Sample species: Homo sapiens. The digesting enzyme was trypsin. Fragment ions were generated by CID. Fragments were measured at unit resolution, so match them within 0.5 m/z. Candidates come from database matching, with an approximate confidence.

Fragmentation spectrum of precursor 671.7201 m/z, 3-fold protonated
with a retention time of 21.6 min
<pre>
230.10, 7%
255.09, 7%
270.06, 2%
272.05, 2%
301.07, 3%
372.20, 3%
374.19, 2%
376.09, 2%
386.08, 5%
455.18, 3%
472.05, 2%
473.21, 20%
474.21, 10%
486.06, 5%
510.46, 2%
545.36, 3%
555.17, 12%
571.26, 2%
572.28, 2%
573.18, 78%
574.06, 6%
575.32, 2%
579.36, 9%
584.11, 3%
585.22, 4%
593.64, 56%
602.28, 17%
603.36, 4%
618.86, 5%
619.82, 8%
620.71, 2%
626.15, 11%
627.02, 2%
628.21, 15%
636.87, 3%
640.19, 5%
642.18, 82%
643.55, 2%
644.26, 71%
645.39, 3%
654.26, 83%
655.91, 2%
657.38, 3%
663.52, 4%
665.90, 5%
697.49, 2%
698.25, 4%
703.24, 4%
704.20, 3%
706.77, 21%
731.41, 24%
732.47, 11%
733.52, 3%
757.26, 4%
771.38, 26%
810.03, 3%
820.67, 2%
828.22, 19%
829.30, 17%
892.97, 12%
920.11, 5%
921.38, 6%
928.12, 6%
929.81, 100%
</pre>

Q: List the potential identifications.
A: (tmt)-GSVEEPK(tmt)PEEPK(tmt)
Reliability: 99%
Other contenders: none

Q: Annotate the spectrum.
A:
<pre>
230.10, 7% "unassigned"
255.09, 7% "unassigned"
270.06, 2% "unassigned"
272.05, 2% "unassigned"
301.07, 3% "unassigned"
372.20, 3% "unassigned"
374.19, 2% "b2"
376.09, 2% "y1"
386.08, 5% "unassigned"
455.18, 3% "unassigned"
472.05, 2% "unassigned"
473.21, 20% "y2 or b3"
474.21, 10% "unassigned"
486.06, 5% "unassigned"
510.46, 2% "unassigned"
545.36, 3% "unassigned"
555.17, 12% "unassigned"
571.26, 2% "unassigned"
572.28, 2% "unassigned"
573.18, 78% "unassigned"
574.06, 6% "unassigned"
575.32, 2% "unassigned"
579.36, 9% "unassigned"
584.11, 3% "unassigned"
585.22, 4% "unassigned"
593.64, 56% "y6^2 or b7^2"
602.28, 17% "y3 or b4"
603.36, 4% "unassigned"
618.86, 5% "unassigned"
619.82, 8% "unassigned"
620.71, 2% "unassigned"
626.15, 11% "unassigned"
627.02, 2% "unassigned"
628.21, 15% "unassigned"
636.87, 3% "unassigned"
640.19, 5% "unassigned"
642.18, 82% "y7^2 or b8^2"
643.55, 2% "unassigned"
644.26, 71% "unassigned"
645.39, 3% "unassigned"
654.26, 83% "unassigned"
655.91, 2% "unassigned"
657.38, 3% "unassigned"
663.52, 4% "unassigned"
665.90, 5% "unassigned"
697.49, 2% "unassigned"
698.25, 4% "unassigned"
703.24, 4% "unassigned"
704.20, 3% "unassigned"
706.77, 21% "b9^2 or y8^2"
731.41, 24% "y4 or b5"
732.47, 11% "unassigned"
733.52, 3% "unassigned"
757.26, 4% "unassigned"
771.38, 26% "y9^2 or b10^2"
810.03, 3% "unassigned"
820.67, 2% "unassigned"
828.22, 19% "b6 or y5"
829.30, 17% "unassigned"
892.97, 12% "unassigned"
920.11, 5% "unassigned"
921.38, 6% "unassigned"
928.12, 6% "unassigned"
929.81, 100% "unassigned"
</pre>